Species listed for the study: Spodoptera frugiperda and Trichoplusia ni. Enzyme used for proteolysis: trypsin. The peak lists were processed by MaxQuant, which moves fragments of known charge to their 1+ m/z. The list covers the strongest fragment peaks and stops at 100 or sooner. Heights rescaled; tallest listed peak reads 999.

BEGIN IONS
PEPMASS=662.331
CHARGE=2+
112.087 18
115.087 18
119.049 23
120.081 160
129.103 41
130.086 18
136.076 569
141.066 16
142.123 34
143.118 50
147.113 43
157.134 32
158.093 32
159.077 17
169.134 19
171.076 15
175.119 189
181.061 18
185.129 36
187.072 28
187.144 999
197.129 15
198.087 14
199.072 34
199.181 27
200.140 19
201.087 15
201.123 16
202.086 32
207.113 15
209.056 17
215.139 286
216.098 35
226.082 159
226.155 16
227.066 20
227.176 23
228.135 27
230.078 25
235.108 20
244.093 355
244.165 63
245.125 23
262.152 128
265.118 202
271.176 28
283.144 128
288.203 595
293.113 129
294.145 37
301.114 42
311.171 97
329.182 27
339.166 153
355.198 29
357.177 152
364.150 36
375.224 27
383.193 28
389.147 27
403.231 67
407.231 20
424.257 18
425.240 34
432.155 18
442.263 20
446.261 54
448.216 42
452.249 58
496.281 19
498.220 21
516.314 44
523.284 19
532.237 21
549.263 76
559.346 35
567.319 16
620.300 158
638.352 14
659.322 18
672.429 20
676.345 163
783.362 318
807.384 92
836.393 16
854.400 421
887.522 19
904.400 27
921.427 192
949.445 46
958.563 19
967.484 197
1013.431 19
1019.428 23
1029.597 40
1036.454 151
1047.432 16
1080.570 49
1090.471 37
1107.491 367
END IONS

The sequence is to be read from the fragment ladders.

Neutral precursor mass: 1322.647 Da, from m/z 662.331 at charge 2+.

y series, read from the C-terminus, beginning at water plus a proton (19.018):
y1 175.119: +156.101 = R
y2 262.152: +87.033 = S
y? 448.216: +186.064 = a gap that could be W, or A + D, or E + G
y? 549.263: +101.047 = T
y? 620.300: +71.037 = A
y? 783.362: +163.062 = Y
y? 854.400: +71.038 = A
y? 967.484: +113.084 = L/I
y? 1080.570: +113.086 = L/I
Taking the last y ion from MH+ leaves 243.08 = a gap that could be D + Q, or E + N, or G + W

b ladder as read from the N-terminus, with a proton (1.007) as the base:
b2 244.093: +243.086 = a gap that could be D + Q, or E + N, or G + W
b3 357.177: +113.084 = L/I

Sequence with mass gaps: [243.086]LLAYAT[186.064]SR. L stands for leucine or isoleucine, which have the same mass.

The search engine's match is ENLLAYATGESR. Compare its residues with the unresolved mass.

243.086 Da is EN, whose residues add up to 243.086.
186.064 Da is GE, whose residues add up to 186.064.
The whole peptide comes to 1322.647 Da, against 1322.647 measured.

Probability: 0.99
Peaks accounted for:
112.09  R-NH3 immonium
136.08  Y immonium
158.09  y1-NH3+
175.12  y1+
216.10  a2+
226.08  b2-H2O+
227.07  b2-NH3+
244.09  b2+
245.13  y2-NH3+
262.15  y2+
329.18  a3+
339.17  b3-H2O+
357.18  b3+
448.22  y4+
452.25  b4-H2O+
523.28  b5-H2O+
532.24  y5-NH3+
549.26  y5+
620.30  y6+
783.36  y7+
836.39  y8-H2O+
854.40  y8+
967.48  y9+
1080.57  y10+